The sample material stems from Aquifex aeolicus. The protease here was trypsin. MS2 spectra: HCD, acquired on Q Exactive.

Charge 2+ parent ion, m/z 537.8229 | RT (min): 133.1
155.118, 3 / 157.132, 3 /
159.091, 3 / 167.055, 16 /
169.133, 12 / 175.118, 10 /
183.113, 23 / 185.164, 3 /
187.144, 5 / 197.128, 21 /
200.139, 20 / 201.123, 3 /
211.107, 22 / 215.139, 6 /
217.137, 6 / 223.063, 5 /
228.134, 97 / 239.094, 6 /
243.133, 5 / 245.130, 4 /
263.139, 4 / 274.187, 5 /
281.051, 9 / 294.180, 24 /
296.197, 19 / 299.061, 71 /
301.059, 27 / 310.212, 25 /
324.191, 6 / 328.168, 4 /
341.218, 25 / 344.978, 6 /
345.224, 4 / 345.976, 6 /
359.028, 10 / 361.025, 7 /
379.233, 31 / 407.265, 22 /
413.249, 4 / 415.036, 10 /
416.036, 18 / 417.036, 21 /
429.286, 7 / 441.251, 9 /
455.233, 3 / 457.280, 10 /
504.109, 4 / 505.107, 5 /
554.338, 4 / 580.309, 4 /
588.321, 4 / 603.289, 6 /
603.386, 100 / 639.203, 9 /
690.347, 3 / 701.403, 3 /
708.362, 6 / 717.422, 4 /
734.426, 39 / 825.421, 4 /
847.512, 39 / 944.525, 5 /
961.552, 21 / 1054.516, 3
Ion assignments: y2 +FK at 294.180 | y3 +L at 407.265 | y5 +PV at 603.386 | y6 +M at 734.426 | y7 +L at 847.512 | y8 +N at 961.552 | b2 +LN at 228.134 | b3 +L at 341.218 | y8-NH3 at 944.525 | b2-NH3 at 211.107 | b3-NH3 at 324.191 | b4-NH3 at 455.233 | a2 at 200.139 | internal-PV-CO at 169.133 | internal-PV at 197.128 | internal-LM-CO at 217.137 | internal-LM at 245.130 | internal-PVL at 310.212 | internal-MPV at 328.168 | internal-LMPV at 441.251 | internal-PVLF at 457.280
Ranking:
#1 LNLMPVLFK, 99%
Modifications: none
Monoisotopic mass: 1073.6307 Da
Precursor mass error: +0.5 ppm
Backbone bonds with an ion: 6 of 8
Protein: Polysaccharide chain length determinant N-terminal domain-containing protein (aq_506, O66795)
Residues: 156-164
Protein's organism: Aquifex aeolicus